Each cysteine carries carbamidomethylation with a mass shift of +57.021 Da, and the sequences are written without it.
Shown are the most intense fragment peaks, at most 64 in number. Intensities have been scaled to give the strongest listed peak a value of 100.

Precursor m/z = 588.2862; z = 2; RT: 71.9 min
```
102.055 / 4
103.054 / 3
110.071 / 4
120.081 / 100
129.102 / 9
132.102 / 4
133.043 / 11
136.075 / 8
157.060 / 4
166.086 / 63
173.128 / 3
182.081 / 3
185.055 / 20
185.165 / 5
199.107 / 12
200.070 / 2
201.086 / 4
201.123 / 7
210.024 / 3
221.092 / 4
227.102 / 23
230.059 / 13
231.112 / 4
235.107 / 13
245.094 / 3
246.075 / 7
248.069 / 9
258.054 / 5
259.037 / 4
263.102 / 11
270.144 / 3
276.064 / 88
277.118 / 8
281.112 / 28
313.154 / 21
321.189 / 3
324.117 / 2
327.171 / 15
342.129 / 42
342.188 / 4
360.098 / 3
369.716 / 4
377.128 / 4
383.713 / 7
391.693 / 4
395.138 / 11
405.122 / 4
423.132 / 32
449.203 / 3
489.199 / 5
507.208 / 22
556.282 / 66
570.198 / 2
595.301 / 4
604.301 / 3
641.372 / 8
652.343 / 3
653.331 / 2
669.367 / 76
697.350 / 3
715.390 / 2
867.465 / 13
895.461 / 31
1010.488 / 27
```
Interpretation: GQRVDLPEDF (near certain, 99%)
Molecular formula: C51H78N14O18
Calculated monoisotopic mass: 1174.5619 Da
Precursor mass error: -3.4 ppm
Matched intensity: 60%
Cleavages seen: 6 of 9
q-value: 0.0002
Protein's organism: Homo sapiens
Observed mass: 1174.558 Da
Ion assignments: F immonium = 120.081; b6 = 669.367; b5 = 556.282; y1 = 166.086; int. PED = 342.129; b8 = 895.461; y2 = 281.112; b9 = 1010.488; int. PE = 227.102; y4 = 507.208; a8 = 867.465; int. PE-CO = 199.107; y2-H2O = 263.102; a6 = 641.372; b7++ = 383.713; y4-H2O = 489.199; E immonium = 102.055; b3 = 342.188; b6-NH3 = 652.343; int. PED-H2O = 324.117

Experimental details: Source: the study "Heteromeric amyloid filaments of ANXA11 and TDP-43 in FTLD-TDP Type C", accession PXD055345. Origin (species): Homo sapiens. Conditions of this sample: material: prefrontal cortex, sarkosyl-insoluble filament extract; clinical group: FTLD-TDP type C; extract: sarkosyl-insoluble, chymotrypsin digest; fraction: 1. The digest was prepared with chymotrypsin. Instrument: Q Exactive Plus (fragmentation by HCD).